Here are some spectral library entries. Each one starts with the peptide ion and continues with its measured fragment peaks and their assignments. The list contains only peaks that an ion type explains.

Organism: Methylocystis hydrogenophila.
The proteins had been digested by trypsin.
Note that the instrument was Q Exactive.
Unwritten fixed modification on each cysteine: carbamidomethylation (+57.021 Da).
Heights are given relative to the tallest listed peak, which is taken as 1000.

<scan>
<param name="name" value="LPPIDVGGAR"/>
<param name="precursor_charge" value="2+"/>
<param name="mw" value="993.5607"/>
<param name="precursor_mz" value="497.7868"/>
<mz_array>70.066 72.081 86.097 129.066 175.119 183.149 211.144 326.171 360.199 392.719 441.245 459.266 574.295 687.380 784.431</mz_array>
<intensity_array>685 146 533 32 79 407 196 33 39 195 1000 115 110 65 783</intensity_array>
<label>"imm P" "imm V" "imm L/I" "internal-GA" "y_1" "a_2" "b_2" "internal-PID" "y_4" "y_8(2+)" "y_9(2+)" "y_5" "y_6" "y_7" "y_8"</label>
</scan>
Confidence in the match: 99%